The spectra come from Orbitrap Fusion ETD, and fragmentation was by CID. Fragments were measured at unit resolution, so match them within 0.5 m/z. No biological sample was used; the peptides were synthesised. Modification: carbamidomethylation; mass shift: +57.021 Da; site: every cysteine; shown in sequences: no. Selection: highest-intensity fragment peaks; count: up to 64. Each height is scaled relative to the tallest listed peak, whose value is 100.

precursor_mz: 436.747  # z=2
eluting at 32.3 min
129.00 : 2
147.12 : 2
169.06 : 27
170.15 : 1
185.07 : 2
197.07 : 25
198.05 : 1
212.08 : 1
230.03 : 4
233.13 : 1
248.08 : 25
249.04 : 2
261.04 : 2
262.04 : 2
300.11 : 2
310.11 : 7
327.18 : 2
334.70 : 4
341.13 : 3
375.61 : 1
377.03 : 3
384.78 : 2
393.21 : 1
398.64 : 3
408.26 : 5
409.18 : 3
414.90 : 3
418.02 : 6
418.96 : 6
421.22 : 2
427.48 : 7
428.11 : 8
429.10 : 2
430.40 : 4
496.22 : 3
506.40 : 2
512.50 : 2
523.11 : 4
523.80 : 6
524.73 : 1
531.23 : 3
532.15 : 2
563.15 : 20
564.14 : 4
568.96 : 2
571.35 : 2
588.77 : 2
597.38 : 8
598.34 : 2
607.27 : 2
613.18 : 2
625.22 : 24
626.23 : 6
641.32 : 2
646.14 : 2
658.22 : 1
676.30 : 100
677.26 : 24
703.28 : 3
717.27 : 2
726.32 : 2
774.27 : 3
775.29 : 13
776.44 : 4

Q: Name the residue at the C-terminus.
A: Residue: lysine (K).

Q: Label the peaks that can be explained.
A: 147.12 is y1+ +K, 248.08 is y2+ +T, 377.03 is y3+ +E, 563.15 is y4+ +W, 676.30 is y5+ +L, 775.29 is y6+ +V, 197.07 is b2+ +PV, 310.11 is b3+ +L, 496.22 is b4+ +W, 625.22 is b5+ +E, 726.32 is b6+ +T, 230.03 is y2-H2O+, 169.06 is a2+, 564.14 is y4+ 13C, 626.23 is b5+ 13C, 677.26 is y5+ 13C, 776.44 is y6+ 13C

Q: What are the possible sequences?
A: PVLWETK, 99%

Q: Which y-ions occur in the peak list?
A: y1, y2, y3, y4, y5 and y6.

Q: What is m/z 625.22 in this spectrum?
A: The peak at m/z 625.22 is assigned to b5+, which represents the first 5 residues (PVLWE), charge 1+.

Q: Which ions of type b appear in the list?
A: b2, b3, b4, b5 and b6.